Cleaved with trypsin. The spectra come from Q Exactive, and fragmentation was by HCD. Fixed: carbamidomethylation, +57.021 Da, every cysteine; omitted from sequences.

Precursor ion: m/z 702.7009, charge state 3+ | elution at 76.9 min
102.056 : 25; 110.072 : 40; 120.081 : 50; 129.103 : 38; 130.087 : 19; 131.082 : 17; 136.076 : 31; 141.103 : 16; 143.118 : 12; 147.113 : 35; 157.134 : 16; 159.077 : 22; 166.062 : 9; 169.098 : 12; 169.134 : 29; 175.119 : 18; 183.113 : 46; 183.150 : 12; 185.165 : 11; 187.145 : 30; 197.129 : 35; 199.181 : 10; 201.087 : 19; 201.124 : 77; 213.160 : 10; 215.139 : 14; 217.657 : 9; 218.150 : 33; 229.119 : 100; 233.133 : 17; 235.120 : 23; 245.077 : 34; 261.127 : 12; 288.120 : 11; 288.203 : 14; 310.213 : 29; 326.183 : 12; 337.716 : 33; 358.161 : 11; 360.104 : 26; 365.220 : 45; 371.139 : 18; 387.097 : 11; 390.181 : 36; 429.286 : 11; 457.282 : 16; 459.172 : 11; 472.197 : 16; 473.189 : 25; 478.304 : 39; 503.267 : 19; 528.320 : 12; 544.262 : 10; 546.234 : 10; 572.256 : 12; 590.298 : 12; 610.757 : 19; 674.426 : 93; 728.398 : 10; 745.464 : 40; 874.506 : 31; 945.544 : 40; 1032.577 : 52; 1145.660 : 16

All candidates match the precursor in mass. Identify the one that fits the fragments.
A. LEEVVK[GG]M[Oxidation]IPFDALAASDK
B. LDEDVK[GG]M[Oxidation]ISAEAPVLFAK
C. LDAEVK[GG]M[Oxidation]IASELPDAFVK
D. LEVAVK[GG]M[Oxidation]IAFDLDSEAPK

B, peptide LDEDVK[GG]M[Oxidation]ISAEAPVLFAK. b and y ions that find a matching peak: 1 for A, 16 for B, 4 for C and 1 for D.

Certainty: 99%
Fragment annotation:
* 229.119 = b2
* 674.426 = y6
* 201.124 = a2
* 1032.577 = y10
* 120.081 = F immonium
* 183.113 = y3²⁺
* 365.220 = y3
* 745.464 = y7
* 945.544 = y9
* 478.304 = y4
* 129.103 = y1-H2O
* 390.181 = int. K[GG]M[Oxidation]
* 147.113 = y1
* 197.129 = int. PV
* 245.077 = int. DE
* 218.150 = y2
* 337.716 = y6²⁺
* 874.506 = y8
* 310.213 = int. PVL
* 169.134 = int. PV-CO
* 360.104 = int. DED
* 473.189 = b4
* 102.056 = E immonium
* 159.077 = int. SA
* 201.087 = int. AE
* 130.087 = y1-NH3
* 503.267 = int. K[GG]M[Oxidation]I
* 233.133 = int. M[Oxidation]I-CO
* 131.082 = int. SA-CO
* 457.282 = int. PVLF
* 1145.660 = y11
* 141.103 = int. AP-CO
* 590.298 = int. K[GG]M[Oxidation]IS
* 528.320 = int. PVLFA
* 169.098 = int. AP
* 261.127 = int. M[Oxidation]I
* 572.256 = b5
* 288.120 = int. SAE
* 185.165 = int. VL-CO
* 459.172 = int. DEDV
* 358.161 = b3
* 544.262 = a5
* 213.160 = int. VL